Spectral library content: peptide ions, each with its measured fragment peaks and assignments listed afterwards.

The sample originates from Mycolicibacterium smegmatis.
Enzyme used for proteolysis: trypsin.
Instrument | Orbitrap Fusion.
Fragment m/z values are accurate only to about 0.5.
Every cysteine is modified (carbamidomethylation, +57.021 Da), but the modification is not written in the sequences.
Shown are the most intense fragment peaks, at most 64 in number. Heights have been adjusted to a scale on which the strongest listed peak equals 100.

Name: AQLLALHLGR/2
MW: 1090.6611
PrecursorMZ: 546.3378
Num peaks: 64
120.2 21
129.1 19
130.1 20
136.1 11
147.0 12
157.1 15 y1-H2O+
158.2 7
166.0 7
173.2 7
174.1 7
175.1 33 y1+
183.2 22
185.2 11
186.1 7
191.2 100
192.2 6
199.3 7
200.1 64 b2+
201.1 22
217.2 7
219.1 66
220.3 11
232.1 13 y2+
233.0 8
249.1 12
271.0 8
277.2 28
288.2 20
298.2 14 y5++
313.1 31 b3+
345.2 14 y3+
348.1 27
349.3 13
372.1 13
410.5 11
416.3 44
417.2 10
428.1 36
436.9 15
447.0 17 y8++
482.2 17 y4+
497.4 14 b5+
502.2 9
510.2 13
531.4 36
532.3 7
567.4 8
595.4 22 y5+
603.0 9
644.3 52
645.4 25
666.4 74 y6+
667.5 11 y6+ 13C
743.5 51
744.5 28
779.5 53 y7+
780.5 16 y7+ 13C
854.4 10
855.5 7
872.5 61
873.5 42
874.5 14
892.6 49 y8+
893.5 19 y8+ 13C
Probability correct: 99%

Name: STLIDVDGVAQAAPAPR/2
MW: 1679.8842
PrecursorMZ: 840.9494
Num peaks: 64
129.2 62
136.1 52
155.1 20
159.1 33
175.1 59 y1+
183.1 39
185.1 28
187.1 24
212.1 36
214.2 25
229.3 23
249.1 20
251.1 21
270.1 23
271.2 25
272.2 38 y2+
284.2 98 b3-H2O+
310.2 23
313.4 34
343.2 29 y3+
346.8 23
366.8 20
370.3 35
381.4 21
387.4 24
396.4 34
413.1 23
421.2 21
440.2 44 y4+
470.3 24
471.4 19
476.2 21
477.2 21
487.2 24
522.8 22
526.9 29 y11++
530.2 37 b5+
531.6 23
578.4 19
581.0 21
607.2 21
609.4 21
649.6 25
685.3 27
693.8 21
701.4 25
726.4 21 b7-H2O+
741.3 24
773.2 40
781.4 41 y8+
832.4 22
878.7 21
920.4 24 y10-NH3+
925.8 21
937.5 21 y10+
938.5 25
1035.9 35
1052.5 100 y11+
1053.6 23 y11+ 13C
1057.3 21
1118.6 22
1151.6 43 y12+
1266.6 60 y13+
1267.9 26
Probability correct: 99%

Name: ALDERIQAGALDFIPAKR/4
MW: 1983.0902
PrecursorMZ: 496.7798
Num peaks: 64
120.3 12 immonium F
129.1 19
130.1 27
136.0 8
143.1 8
157.1 61 y1-H2O+ or a2+
158.1 15
159.1 30
170.1 9
173.2 8
175.2 43 y1+
176.1 7
185.1 20 b2+
214.2 11
229.0 12
232.2 13
233.2 7
236.2 22 y4++
239.3 9
240.3 7
247.2 9
286.2 7 y2-NH3+
297.2 7
303.2 7 y2+
357.2 11
366.0 12
374.3 9 y3+
385.3 14
399.1 9
407.3 10
421.6 10
424.2 12
454.2 12
461.2 11
471.3 100 y4+
472.3 47
473.3 10
487.2 11
504.2 9
584.5 15 y5+
585.4 12
618.4 11 b12-H2O++
621.3 23
622.2 9
623.6 8
629.4 7
642.4 9
731.5 7 y6+
732.4 12
761.5 7
770.3 9
807.4 9
841.4 16 b16++
842.4 11
846.5 16 y7+
847.4 21
848.4 9
954.6 10 b9+
955.5 18
956.5 9
1069.5 12
1070.6 24
1071.6 9
1217.6 8
Probability correct: 99%

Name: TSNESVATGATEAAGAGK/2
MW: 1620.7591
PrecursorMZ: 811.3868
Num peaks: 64
129.2 15 y1-H2O+
161.1 7 a2+
171.0 6 b2-H2O+
189.2 11 b2+
199.2 10
202.1 7
204.2 17 y2+
216.3 10
217.2 11
226.1 18
244.1 38
245.1 6
275.2 14 y3+ or a3+
296.1 8
303.2 13 b3+
313.1 27
314.1 8
331.2 31
332.3 45 y4+
383.2 10
397.1 8
403.2 35 y5+
404.2 9
412.1 13
415.2 10 b4-NH3+
432.2 23 b4+
466.2 10
474.3 36 y6+
483.2 9
484.2 12
486.3 10
501.3 20 b5-H2O+
513.2 8
519.2 11 b5+
565.2 12
572.1 12
583.3 12
584.3 10
600.3 21 b6-H2O+
603.3 14 y7+
611.2 8
655.3 10
656.4 8
671.3 7 b7-H2O+
672.2 6
684.0 7
704.5 26 y8+
712.3 10
745.4 6
747.3 7
775.5 17 y9+
832.4 52 y10+
833.4 9 y10+ 13C
933.5 58 y11+
934.4 18 y11+ 13C
986.5 15 y12-H2O+
987.6 6
1004.5 100 y12+
1005.5 30 y12+ 13C
1103.6 25 y13+
1104.7 8 y13+ 13C
1190.6 35 y14+
1191.6 11 y14+ 13C
1319.6 6
Probability correct: 99%